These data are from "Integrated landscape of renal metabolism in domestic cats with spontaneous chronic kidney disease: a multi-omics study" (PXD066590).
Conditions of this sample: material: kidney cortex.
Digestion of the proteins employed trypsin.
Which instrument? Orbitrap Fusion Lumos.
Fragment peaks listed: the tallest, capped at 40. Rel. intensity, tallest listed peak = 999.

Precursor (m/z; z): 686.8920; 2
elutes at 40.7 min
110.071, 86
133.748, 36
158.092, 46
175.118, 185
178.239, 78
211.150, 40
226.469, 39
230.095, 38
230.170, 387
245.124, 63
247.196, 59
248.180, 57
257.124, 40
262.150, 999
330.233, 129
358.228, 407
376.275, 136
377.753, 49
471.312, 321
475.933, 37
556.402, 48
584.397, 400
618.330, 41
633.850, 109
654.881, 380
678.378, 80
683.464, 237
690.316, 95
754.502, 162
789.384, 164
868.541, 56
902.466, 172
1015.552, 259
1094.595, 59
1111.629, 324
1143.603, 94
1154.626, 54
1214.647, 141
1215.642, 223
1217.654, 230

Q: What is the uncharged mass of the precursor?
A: The calculation (m/z − 1.00728) × 2 returns 1371.769 Da.

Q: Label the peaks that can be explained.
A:
175.12 y1 +R
262.15 y2 +S
690.32 y7
789.38 y8 +V
902.47 y9 +I
1015.55 y10 +L
358.23 b1 +(+229.16)-Q
471.31 b2 +L
584.40 b3 +I
683.46 b4 +V
754.50 b5 +A
868.54 b6 +N
1111.63 b9 +AGD
158.09 y1-17
245.12 y2-17
1094.60 b9-17
330.23 a1
556.40 a3
678.38 parent-17^2
257.12 int. ANA
230.17 whole tag

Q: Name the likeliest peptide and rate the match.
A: (+229.16)-QLIVANAGDSR
Reliability: confident, 99%
Runners-up: none in contention

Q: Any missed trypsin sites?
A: None were missed.

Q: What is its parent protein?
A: protein-serine/threonine phosphatase (PPM1G, A0ABI7X5V2), residues 317 to 327.

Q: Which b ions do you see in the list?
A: b1, b2, b3, b4, b5, b6 and b9.

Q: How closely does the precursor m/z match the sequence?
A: Calculated m/z 686.8909 implies an error of +1.6 ppm.